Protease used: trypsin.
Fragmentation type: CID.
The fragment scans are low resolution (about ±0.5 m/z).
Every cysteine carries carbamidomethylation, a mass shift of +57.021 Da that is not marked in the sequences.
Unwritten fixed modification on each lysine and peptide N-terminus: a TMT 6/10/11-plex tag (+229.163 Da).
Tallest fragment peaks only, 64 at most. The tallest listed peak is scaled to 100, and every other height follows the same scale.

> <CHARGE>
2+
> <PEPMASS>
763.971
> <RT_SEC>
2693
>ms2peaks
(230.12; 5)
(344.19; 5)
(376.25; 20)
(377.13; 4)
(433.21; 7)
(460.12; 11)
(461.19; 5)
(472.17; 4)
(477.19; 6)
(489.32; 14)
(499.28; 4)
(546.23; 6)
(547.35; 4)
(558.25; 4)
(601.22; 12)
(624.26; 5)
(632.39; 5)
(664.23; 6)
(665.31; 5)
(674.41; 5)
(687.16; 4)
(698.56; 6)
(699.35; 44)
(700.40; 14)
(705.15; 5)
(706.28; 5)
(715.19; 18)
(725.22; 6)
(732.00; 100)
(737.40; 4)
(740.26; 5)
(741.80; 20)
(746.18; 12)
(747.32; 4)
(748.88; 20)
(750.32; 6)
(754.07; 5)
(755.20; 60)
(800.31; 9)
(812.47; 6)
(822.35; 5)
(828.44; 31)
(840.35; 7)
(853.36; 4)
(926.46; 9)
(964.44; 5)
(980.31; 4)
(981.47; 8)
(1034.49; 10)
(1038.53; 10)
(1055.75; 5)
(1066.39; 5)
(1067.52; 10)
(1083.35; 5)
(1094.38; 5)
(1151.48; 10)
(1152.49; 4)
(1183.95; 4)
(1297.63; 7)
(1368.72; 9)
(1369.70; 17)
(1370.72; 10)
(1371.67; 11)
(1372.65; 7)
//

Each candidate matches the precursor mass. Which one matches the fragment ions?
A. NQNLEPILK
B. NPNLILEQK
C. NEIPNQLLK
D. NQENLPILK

Option: D; peptide: NQENLPILK. Matches (b and y ions) = 10 for A, 5 for B, 6 for C and 14 for D.

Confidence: almost certain, 99%
Fragment annotation:
* 376.25 = y1
* 489.32 = y2
* 699.35 = y4
* 812.47 = y5
* 926.46 = y6
* 1055.75 = y7
* 344.19 = b1
* 601.22 = b3
* 715.19 = b4
* 828.44 = b5
* 1038.53 = b7
* 1151.48 = b8
* 800.31 = a5
* 755.20 = p-H2O++
* 377.13 = y1 isotope
* 700.40 = y4 isotope
* 1152.49 = b8 isotope